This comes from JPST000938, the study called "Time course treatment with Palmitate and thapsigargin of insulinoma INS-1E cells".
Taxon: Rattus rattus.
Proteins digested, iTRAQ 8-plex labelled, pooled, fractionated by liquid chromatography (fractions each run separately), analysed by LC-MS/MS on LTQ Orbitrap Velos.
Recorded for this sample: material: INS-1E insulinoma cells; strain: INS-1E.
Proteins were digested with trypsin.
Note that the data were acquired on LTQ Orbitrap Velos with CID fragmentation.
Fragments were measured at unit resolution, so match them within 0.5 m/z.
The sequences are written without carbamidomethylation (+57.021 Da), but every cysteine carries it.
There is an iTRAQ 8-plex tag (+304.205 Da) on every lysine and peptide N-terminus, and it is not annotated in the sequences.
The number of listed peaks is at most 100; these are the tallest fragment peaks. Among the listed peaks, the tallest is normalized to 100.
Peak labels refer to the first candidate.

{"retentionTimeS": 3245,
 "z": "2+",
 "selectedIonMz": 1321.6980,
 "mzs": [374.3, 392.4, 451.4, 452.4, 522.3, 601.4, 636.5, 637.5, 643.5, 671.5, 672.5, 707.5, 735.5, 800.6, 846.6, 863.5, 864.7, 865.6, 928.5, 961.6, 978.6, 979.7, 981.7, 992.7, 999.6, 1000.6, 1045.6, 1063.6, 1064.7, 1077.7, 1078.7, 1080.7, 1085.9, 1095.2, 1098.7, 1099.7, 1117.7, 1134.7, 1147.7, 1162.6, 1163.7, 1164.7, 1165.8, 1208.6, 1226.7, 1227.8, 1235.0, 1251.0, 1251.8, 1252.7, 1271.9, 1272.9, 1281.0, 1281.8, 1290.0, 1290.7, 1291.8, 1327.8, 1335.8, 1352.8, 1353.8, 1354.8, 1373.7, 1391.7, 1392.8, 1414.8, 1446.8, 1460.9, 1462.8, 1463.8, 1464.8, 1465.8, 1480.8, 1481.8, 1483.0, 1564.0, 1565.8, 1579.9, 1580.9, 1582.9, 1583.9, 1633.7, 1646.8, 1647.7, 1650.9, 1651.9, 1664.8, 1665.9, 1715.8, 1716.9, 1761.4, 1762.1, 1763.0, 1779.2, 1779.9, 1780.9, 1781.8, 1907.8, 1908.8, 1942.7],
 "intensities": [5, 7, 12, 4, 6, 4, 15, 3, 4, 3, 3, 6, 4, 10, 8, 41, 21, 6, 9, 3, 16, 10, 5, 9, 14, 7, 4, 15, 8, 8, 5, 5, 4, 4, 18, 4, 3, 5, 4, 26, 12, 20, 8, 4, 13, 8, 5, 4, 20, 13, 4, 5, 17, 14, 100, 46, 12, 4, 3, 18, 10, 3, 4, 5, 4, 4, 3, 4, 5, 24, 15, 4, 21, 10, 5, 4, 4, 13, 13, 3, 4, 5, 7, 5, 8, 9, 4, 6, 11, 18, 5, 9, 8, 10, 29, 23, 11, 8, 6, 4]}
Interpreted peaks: 451.4: y1 +K; 522.3: y2 +A; 863.5: y5 +NLN; 978.6: y6 +D; 1164.7: y8 +SV; 1251.8: y9 +S; 1352.8: y10 +T; 1480.8: y11 +Q; 1579.9: y12 +V; 1650.9: y13 +A; 1779.2: y14 +Q; 392.4: b1 +S; 735.5: b4 +PM(ox)V; 992.7: b6 +EQ; 1063.6: b7 +A; 1162.6: b8 +V; 1290.7: b9 +Q; 1391.7: b10 +T; 1565.8: b12 +SS; 1664.8: b13 +V; 1779.9: b14 +D; 961.6: y6-NH3; 1147.7: y8-NH3; 1335.8: y10-NH3; 1462.8: y11-H2O; 1463.8: y11-NH3; 1045.6: b7-H2O; 1373.7: b10-H2O; 1460.9: b11-H2O; 1646.8: b13-H2O; 707.5: a4; 1134.7: a8; 636.5: y3 or b3; 846.6: y5-NH3 or b5-H2O; 452.4: y1 isotope; 864.7: y5 isotope; 979.7: y6 isotope; 1064.7: b7 isotope; 1163.7: b8 isotope; 1165.8: y8 isotope; 1252.7: y9 isotope; 1291.8: b9 isotope; 1353.8: y10 isotope; 1392.8: b10 isotope; 1464.8: y11-NH3 isotope; 1481.8: y11 isotope; 1580.9: y12 isotope; 1647.7: b13-H2O isotope; 1651.9: y13 isotope; 1780.9: b14 isotope
Matches:
1. SPM(ox)VEQAVQTSSVDNLNAK | 0.99
PTMs: oxidation on M3
Molecular formula: C97[13C]14H188N30[15N]2O39S
Explained intensity: 59%
Bond coverage: 14 of 18
Source protein: LSM family member 14B (Lsm14b, A0A0G2JZY0)
Residues: 286-304
Measured neutral mass: 2641.381 Da